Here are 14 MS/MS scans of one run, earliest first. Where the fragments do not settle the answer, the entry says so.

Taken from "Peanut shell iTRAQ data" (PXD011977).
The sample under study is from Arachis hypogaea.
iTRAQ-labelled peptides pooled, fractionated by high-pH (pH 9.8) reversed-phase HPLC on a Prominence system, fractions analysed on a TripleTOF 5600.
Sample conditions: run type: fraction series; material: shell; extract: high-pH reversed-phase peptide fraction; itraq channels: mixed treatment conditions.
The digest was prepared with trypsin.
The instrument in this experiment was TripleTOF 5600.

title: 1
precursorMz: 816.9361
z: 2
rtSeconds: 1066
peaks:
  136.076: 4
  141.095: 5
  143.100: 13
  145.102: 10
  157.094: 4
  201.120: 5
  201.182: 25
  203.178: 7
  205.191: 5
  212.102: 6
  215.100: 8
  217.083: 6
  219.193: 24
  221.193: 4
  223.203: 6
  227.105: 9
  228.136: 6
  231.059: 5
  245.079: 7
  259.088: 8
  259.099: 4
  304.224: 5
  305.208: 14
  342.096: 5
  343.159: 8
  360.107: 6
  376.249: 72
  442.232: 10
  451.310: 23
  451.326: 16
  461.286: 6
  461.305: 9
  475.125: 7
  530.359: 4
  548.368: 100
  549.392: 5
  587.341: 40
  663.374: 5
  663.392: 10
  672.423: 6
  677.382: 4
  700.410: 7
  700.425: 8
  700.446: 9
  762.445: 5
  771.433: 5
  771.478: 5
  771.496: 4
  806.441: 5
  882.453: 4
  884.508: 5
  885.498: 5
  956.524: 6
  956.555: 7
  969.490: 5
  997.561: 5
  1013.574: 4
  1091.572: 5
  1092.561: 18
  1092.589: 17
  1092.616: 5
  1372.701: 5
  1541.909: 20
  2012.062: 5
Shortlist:
  VDLNVPLDDNSK(itraq8) (prob. 0.75)
Fragment matches:
mz,ion
215.100,b2+
442.232,b4+
451.326,y1+
882.453,y5+
1092.589,y7+

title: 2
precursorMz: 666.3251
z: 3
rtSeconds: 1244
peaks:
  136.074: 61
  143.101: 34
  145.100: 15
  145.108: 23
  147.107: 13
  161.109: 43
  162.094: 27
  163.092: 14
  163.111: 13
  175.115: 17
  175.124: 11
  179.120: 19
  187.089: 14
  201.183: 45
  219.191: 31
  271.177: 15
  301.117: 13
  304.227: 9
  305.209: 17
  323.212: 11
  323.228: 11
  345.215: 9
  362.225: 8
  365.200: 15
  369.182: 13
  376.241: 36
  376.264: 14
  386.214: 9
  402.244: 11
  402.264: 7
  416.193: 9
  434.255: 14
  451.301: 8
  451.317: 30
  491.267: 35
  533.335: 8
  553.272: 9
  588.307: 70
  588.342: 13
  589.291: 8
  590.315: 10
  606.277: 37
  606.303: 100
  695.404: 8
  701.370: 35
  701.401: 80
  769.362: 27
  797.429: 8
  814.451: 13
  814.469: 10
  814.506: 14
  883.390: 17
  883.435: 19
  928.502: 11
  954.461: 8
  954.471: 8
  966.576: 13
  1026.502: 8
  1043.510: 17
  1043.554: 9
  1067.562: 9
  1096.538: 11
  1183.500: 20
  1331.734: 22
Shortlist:
  (itraq8)-ADDYNAN(deam)NIIGENLR (prob. 0.80)
  (itraq8)-ADDYNANN(deam)IIGENLR (prob. 0.15)
The doubt is over which residue is modified.
Source protein: XS domain-containing protein (Ahy_A03g011363, A0A445DQL1) | Location: 220-234
Fragment matches for the leading candidate:
mz,ion
136.074,immonium Y
271.177,y2-NH3+
305.209,tag ion
402.244,y3+
491.267,b2+
588.307,y5+
606.303,b3+
701.401,y6+
769.362,b4+
814.469,y7+
954.461,b6+
1026.502,y9-NH3+
1043.554,y9+
1183.500,b8+

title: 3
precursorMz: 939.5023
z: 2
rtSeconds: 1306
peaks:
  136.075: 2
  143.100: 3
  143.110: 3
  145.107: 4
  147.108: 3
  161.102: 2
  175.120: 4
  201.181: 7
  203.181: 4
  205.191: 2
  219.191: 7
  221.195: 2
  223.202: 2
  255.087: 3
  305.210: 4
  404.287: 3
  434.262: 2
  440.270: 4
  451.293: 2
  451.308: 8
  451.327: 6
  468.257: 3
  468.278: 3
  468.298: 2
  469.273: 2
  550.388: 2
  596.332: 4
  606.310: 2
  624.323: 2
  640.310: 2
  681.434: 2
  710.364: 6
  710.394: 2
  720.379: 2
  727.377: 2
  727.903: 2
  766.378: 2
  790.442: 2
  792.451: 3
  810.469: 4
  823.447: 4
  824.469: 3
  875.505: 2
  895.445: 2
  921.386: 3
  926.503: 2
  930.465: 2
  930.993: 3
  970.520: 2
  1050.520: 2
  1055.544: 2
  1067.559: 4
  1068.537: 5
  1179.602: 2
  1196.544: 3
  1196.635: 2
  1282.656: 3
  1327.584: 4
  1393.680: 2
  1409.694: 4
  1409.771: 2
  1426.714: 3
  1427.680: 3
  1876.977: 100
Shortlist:
  (itraq8)-YQNIEDEMVK(itraq8) selected as M+1 (prob. 0.85)
  (itraq8)-YQN(deam)IEDEMVK(itraq8) (prob. 0.05)
Deamidation and a 13C precursor both add about 1 Da.
Fragment matches for the leading candidate:
mz,ion
136.075,immonium Y
305.210,tag ion
468.278,b1+
550.388,y2+
596.332,b2+
681.434,y3+
710.364,b3+
792.451,y4-H2O+
810.469,y4+
823.447,b4+
1050.520,b6-NH3+

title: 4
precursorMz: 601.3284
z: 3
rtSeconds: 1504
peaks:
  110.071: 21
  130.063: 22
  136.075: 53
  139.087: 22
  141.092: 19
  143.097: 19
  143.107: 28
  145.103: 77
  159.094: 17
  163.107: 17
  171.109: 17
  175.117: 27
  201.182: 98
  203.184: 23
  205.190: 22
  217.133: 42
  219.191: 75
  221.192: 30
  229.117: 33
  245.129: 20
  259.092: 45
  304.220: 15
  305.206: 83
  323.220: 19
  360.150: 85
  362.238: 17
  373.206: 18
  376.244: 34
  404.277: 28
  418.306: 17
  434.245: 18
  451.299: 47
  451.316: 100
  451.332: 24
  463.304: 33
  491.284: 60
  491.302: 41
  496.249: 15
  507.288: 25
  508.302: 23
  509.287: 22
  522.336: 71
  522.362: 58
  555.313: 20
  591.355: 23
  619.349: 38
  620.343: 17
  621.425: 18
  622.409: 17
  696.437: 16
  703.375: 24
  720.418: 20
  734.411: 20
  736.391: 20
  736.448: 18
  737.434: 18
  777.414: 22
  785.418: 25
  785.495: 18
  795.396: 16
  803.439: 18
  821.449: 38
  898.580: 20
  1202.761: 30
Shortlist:
  (itraq8)-WQTTPFDVAK(itraq8) selected as M+1 (prob. 0.85)
Fragment matches:
mz,ion
159.094,immonium W
451.316,y1+
463.304,a1+
491.284,b1+
522.362,y2+
591.355,a2+
619.349,b2+
621.425,y3+
703.375,b3-NH3+
736.448,y4+
803.439,b4-H2O+
821.449,b4+

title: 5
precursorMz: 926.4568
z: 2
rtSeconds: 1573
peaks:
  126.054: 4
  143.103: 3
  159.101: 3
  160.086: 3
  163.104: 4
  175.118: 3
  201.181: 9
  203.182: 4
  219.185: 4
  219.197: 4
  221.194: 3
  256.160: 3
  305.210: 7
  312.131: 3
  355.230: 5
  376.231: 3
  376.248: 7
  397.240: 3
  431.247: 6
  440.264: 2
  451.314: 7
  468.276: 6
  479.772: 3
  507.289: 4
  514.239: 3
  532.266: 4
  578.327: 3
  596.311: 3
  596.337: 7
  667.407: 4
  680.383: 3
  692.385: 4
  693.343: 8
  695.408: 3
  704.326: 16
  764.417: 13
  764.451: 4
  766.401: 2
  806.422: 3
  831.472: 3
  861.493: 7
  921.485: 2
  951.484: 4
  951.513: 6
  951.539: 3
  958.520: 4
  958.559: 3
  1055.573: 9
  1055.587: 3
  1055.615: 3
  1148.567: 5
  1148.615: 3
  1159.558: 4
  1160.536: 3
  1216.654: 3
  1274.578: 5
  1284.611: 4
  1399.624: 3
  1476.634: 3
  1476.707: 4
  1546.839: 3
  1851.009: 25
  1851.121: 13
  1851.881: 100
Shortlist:
  (itraq8)-AMADLNLN(deam)GDRIED (prob. 0.65)
Fragment matches:
mz,ion
305.210,tag ion
376.248,b1+
507.289,b2+
532.266,y4+
578.327,b3+
693.343,b4+
704.326,y6+
1159.558,y10+
1274.578,y11+

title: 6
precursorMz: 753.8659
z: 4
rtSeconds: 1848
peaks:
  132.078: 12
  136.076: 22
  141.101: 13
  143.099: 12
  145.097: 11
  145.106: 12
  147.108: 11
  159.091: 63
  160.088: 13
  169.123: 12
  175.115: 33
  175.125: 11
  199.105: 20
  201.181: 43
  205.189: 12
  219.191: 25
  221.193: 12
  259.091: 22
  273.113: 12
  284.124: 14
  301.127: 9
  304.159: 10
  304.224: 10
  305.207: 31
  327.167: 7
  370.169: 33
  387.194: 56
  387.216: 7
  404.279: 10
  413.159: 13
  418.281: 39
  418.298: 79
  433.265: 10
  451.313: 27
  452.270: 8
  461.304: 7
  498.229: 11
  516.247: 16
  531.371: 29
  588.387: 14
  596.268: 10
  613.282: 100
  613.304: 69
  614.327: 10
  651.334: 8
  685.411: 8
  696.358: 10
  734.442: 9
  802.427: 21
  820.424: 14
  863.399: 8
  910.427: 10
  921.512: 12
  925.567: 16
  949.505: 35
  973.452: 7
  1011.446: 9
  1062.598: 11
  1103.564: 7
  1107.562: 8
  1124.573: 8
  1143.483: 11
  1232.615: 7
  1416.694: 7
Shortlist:
  (itraq8)-IISDSEIMK(itraq8)EDDNN(deam)WPEPDR (prob. 0.50)
  (itraq8)-IISDSEIMK(itraq8)EDDN(deam)NWPEPDR (prob. 0.45)
The doubt is over which residue is modified.
Fragment matches for the leading candidate:
mz,ion
159.091,immonium W
370.169,y3-NH3+
387.194,y3+
418.298,b1+
498.229,y4-H2O+
516.247,y4+
531.371,b2+
596.268,y5-NH3+
613.304,y5+
910.427,y12++
949.505,b6+
1062.598,b7+
1107.562,b14++
1143.483,y9+

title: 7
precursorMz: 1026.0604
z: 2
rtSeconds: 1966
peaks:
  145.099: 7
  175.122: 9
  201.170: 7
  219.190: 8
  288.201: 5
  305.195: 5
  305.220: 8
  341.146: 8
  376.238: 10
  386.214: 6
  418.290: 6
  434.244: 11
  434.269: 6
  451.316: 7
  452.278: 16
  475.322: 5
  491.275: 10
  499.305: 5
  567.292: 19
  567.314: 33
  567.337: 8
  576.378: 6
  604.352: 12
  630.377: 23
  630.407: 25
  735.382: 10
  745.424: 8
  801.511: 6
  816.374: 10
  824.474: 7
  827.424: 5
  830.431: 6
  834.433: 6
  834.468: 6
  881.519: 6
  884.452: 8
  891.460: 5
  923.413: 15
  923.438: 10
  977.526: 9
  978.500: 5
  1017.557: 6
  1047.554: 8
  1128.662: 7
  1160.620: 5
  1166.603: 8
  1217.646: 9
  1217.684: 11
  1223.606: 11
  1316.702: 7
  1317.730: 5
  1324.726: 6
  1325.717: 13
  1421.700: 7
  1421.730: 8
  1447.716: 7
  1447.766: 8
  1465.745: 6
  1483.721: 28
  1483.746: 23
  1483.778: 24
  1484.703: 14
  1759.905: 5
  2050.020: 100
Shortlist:
  (itraq8)-EGLMVGISSGAN(deam)TVAALR (prob. 0.85)
Fragment matches:
mz,ion
175.122,y1+
288.201,y2+
491.275,b2+
604.352,b3+
745.424,y7+
834.468,b5+
1017.557,prec-NH3++
1047.554,y11+
1160.620,y12+
1217.646,y13+
1316.702,y14+
1421.730,b12+
1447.766,y15+

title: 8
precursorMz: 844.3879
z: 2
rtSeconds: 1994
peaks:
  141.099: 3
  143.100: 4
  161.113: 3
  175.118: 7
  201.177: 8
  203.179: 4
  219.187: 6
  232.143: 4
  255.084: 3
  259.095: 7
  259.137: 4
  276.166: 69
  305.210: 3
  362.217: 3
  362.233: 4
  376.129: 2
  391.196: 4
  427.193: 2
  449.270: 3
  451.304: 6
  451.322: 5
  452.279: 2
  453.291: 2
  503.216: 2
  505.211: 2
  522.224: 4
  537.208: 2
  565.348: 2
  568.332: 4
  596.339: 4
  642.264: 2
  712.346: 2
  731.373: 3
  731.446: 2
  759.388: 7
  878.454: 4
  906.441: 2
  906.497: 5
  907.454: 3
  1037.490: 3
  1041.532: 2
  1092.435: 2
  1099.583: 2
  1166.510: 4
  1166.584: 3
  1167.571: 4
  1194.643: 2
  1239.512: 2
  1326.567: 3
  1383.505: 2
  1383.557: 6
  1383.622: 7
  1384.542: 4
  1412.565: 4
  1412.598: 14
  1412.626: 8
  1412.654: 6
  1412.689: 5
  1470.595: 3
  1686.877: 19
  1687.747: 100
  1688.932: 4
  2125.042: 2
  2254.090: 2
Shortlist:
  (itraq8)-GSFYFMEMN(deam)TR (prob. 0.99)
Fragment matches:
mz,ion
175.118,y1+
259.137,y2-NH3+
276.166,y2+
305.210,tag ion
362.233,b1+
391.196,y3+
449.270,b2+
505.211,y4-NH3+
522.224,y4+
568.332,a3+
596.339,b3+
759.388,b4+
1037.490,b6+
1092.435,y8+
1239.512,y9+
1326.567,y10+
1412.626,b9+

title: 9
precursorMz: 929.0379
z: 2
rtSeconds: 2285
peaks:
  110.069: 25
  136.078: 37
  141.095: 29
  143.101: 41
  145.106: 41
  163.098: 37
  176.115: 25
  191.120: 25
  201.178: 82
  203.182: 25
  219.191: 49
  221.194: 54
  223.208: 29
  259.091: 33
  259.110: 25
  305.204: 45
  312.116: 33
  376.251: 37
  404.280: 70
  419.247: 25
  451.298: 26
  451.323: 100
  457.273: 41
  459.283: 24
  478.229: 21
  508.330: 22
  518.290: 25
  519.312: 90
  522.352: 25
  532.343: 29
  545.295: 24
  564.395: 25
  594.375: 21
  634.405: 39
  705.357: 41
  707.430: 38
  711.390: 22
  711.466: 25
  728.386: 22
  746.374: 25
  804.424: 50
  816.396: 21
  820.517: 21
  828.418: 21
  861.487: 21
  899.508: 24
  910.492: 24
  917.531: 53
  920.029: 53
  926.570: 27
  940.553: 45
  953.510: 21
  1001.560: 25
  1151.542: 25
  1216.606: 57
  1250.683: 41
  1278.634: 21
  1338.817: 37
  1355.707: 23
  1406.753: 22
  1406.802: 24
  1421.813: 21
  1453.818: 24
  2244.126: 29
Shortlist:
  (itraq8)-VN(deam)GEVITQFLK(itraq8) (prob. 0.99)
Fragment matches:
mz,ion
404.280,b1+
451.323,y1+
519.312,b2+
564.395,y2+
711.466,y3+
804.424,b5+
899.508,b6-H2O+
917.531,b6+
920.029,prec-H2O++
1001.560,b7-NH3+
1338.817,y9+
1406.802,b10+
1453.818,y10+

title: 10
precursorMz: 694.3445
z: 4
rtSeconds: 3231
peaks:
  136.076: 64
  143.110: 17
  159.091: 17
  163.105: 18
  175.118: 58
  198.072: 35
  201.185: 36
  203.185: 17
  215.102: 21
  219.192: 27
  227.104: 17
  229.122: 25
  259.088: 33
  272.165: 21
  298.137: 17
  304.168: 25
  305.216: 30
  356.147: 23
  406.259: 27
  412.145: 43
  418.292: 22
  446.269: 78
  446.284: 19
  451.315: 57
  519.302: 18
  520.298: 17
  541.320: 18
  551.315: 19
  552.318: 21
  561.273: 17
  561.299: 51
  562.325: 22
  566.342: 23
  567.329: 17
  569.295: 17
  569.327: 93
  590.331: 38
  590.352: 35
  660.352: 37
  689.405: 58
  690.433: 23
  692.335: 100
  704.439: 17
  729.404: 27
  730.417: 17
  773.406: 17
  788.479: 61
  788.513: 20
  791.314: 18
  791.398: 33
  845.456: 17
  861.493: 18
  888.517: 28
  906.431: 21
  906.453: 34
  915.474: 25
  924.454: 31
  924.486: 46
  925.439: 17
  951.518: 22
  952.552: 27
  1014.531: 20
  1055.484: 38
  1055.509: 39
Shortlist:
  (itraq8)-TYPEEMIQTGISTIDVMN(deam)SIAR (prob. 0.90)
Fragment matches:
mz,ion
136.076,immonium Y
175.118,y1+
356.147,PEE internal
406.259,b1+
446.269,y4+
541.320,a2+
551.315,b2-H2O+
561.299,y5+
569.327,b2+
692.335,y6+
773.406,y7-H2O+
791.398,y7+
906.431,y8+
906.453,b5-H2O+
924.454,b5+
1055.509,b6+

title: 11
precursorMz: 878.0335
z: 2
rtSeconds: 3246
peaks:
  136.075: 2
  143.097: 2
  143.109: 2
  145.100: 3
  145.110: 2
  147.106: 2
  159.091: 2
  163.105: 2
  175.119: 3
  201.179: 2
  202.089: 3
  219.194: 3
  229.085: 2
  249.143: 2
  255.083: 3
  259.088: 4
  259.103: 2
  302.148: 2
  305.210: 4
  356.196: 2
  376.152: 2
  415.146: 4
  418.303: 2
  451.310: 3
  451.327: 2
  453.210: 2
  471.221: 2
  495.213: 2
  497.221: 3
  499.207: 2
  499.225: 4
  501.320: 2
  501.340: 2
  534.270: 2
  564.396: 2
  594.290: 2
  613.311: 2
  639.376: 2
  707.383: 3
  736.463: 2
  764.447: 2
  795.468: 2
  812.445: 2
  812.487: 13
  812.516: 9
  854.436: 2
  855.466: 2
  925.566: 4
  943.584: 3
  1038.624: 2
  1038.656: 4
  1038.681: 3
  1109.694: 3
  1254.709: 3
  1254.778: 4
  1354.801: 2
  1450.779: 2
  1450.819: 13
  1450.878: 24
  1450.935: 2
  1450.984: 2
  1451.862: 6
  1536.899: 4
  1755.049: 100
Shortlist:
  (itraq8)-LAIN(deam)IITM(ox)LK(itraq8) (prob. 0.30)
  (itraq8)-LAINIITM(ox)LK(itraq8) selected as M+1 (prob. 0.30)
  (itraq8)-PVTDLLPLIASGVR (prob. 0.15)
Fragment matches for the leading candidate:
mz,ion
305.210,tag ion
418.303,b1+
451.310,y1+
564.396,y2+
795.468,y4-NH3+
812.487,y4+
812.516,b5-H2O+
925.566,y5+
1038.656,y6+

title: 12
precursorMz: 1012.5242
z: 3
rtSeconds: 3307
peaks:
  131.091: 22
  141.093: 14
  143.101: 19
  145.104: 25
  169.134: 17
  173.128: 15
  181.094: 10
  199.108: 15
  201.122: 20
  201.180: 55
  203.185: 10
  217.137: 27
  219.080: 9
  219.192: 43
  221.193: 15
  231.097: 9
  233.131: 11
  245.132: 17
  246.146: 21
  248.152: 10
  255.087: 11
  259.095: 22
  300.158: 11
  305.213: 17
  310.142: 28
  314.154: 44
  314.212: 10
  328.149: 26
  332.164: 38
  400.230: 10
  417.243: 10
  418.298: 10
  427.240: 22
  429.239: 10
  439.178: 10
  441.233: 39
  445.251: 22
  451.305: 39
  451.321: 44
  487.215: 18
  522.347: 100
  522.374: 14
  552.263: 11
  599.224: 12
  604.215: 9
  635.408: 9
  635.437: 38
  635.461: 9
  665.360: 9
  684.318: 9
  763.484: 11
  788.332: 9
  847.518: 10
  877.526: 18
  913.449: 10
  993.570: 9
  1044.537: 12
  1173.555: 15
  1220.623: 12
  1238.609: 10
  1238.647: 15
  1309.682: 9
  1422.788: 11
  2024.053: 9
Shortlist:
  IMSLIDSGNIEPTELLADMDNQIAK(itraq8) (prob. 0.90)
Fragment matches:
mz,ion
217.137,a2+
245.132,b2+
300.158,LAD internal
305.213,tag ion
310.142,EPT-H2O internal
314.154,b3-H2O+
328.149,EPT internal
332.164,b3+
427.240,b4-H2O+
441.233,IEPT internal
445.251,b4+
451.321,y1+
522.347,y2+
635.437,y3+
763.484,y4+
877.526,y5+
913.449,b9-H2O+
1044.537,b10+
1220.623,y8-H2O+
1238.647,y8+
1309.682,y9+

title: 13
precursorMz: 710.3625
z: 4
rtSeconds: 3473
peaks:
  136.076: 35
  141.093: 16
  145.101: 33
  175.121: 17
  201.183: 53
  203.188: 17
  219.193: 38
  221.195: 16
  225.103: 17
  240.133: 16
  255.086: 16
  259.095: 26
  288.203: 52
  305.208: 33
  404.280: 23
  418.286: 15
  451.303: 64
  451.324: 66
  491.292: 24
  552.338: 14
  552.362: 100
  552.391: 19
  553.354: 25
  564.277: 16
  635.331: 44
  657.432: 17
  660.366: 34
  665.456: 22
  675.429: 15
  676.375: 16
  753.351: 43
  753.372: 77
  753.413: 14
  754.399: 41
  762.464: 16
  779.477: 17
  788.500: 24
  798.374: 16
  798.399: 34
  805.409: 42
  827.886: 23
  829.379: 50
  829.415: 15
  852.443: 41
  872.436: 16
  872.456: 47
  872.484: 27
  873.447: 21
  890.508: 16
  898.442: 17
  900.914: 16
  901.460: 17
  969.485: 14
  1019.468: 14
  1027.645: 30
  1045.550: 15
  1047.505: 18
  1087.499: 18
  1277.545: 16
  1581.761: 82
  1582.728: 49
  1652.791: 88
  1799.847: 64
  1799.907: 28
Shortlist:
  (itraq8)-WFDPLRESMDAFMQNITK(itraq8) selected as M+1 (prob. 0.60)
  (itraq8)-WFDPLRESMDAFMQ(deam)NITK(itraq8) (prob. 0.15)
  (itraq8)-WFDPLRESMDAFMQN(deam)ITK(itraq8) (prob. 0.05)
Fragment matches for the leading candidate:
mz,ion
305.208,tag ion
451.324,y1+
491.292,b1+
552.362,y2+
665.456,y3+
753.372,b3+
762.464,y4-NH3+
779.477,y4+
890.508,y5-NH3+
1581.761,b10+
1652.791,b11+
1799.847,b12+

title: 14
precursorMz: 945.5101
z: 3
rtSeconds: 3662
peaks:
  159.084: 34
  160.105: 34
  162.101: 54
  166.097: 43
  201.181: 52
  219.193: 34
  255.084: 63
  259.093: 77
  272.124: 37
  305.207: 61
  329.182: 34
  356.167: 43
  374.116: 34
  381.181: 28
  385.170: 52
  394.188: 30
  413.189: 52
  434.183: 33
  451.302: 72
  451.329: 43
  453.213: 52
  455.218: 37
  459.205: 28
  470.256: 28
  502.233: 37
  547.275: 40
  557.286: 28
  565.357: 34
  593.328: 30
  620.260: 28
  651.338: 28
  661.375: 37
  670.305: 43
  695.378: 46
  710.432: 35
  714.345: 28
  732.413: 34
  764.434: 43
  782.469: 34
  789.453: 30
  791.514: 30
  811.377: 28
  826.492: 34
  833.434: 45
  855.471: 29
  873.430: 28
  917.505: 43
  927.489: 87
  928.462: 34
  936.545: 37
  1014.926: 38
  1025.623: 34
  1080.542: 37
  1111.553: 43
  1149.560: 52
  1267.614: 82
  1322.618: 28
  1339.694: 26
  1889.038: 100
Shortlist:
  (itraq8)-VAGQ(deam)AGSDEFVM(ox)K(itraq8)IPNNK(itraq8) (prob. 0.40)
Fragment matches:
mz,ion
565.357,y2+
661.375,b4+
732.413,b5+
789.453,b6+
1267.614,b10+